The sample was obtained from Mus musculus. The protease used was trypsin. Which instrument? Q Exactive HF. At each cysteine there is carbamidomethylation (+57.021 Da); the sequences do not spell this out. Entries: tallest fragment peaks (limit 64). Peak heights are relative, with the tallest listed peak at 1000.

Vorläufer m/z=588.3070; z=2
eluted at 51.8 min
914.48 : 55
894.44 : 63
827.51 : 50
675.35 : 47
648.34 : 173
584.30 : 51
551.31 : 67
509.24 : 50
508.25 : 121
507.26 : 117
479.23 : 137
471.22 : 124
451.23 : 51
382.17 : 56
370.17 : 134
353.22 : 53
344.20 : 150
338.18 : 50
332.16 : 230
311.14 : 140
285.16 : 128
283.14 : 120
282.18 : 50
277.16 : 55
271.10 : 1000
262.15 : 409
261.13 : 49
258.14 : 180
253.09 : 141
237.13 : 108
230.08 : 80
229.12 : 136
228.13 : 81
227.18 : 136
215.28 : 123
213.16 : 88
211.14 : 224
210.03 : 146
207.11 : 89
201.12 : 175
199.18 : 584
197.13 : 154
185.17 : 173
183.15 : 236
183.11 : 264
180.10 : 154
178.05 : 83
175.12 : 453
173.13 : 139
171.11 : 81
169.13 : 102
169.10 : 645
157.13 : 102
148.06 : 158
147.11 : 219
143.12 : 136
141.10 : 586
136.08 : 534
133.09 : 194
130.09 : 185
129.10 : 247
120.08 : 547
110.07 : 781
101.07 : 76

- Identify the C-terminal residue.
  It is aspartate (D).

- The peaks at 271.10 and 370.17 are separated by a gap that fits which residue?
  It works out to 99.07, which fits valine (V) (residue mass 99.07).

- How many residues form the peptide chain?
  The peptide has 10 residues.

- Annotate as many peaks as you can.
  271.10: y2
370.17: y3
471.22: y4
584.30: y5
894.44: y7
211.14: b2
282.18: b3
253.09: y2-H2O
183.15: a2
332.16: internal-PAY
338.18: internal-TVH
479.23: internal-PAYF
110.07: H immonium
120.08: F immonium
136.08: Y immonium

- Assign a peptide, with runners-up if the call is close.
  IPAYFITVHD
Match confidence: 99%

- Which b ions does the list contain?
  b2 and b3.

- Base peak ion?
  m/z 271.10 is y2: the last 2 residues (HD), charge 1+.

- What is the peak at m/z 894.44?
  That peak, m/z 894.44, is y7: the last 7 residues (YFITVHD), charge 1+.

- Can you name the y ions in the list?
  y2, y3, y4, y5 and y7.